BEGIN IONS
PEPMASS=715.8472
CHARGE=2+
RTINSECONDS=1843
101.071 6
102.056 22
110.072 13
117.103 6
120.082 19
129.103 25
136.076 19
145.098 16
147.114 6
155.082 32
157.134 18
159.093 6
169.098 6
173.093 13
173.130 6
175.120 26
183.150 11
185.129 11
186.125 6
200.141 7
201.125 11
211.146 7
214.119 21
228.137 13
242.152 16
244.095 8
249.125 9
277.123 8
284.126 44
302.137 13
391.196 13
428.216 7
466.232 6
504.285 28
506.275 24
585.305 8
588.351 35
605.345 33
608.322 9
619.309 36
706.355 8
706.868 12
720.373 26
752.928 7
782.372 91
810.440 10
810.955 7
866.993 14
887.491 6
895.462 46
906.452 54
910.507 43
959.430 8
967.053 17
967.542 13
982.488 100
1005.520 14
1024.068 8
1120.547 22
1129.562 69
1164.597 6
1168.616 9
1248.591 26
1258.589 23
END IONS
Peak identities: {"982.488": "y8+", "782.372": "y6+", "1129.562": "y9+", "895.462": "y7+", "284.126": "b3-H2O+", "619.309": "y5+", "155.082": "b2-H2O+", "504.285": "y4+", "175.120": "y1+", "1258.589": "y10+", "102.056": "immonium E", "136.076": "immonium Y", "120.082": "immonium F", "145.098": "a2+", "302.137": "b3+", "173.093": "b2+", "391.196": "y3+", "201.125": "SL internal", "249.125": "EF-CO internal", "277.123": "EF internal", "173.130": "SL-CO internal"}
Assignment: ATEFSLYDLSER [high, 99%]
Chemical formula: C63H95N15O23
Monoisotopic mass: 1429.6725 Da
Precursor mass error: +5.1 ppm
Intensity explained: 51%
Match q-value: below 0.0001

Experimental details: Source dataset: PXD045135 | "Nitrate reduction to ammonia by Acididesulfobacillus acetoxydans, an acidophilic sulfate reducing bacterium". Sample organism: Acididesulfobacillus acetoxydans. The protein sample was treated with trypsin for digestion. For these measurements the instrument was Orbitrap Exploris 480 and fragmentation was done by HCD.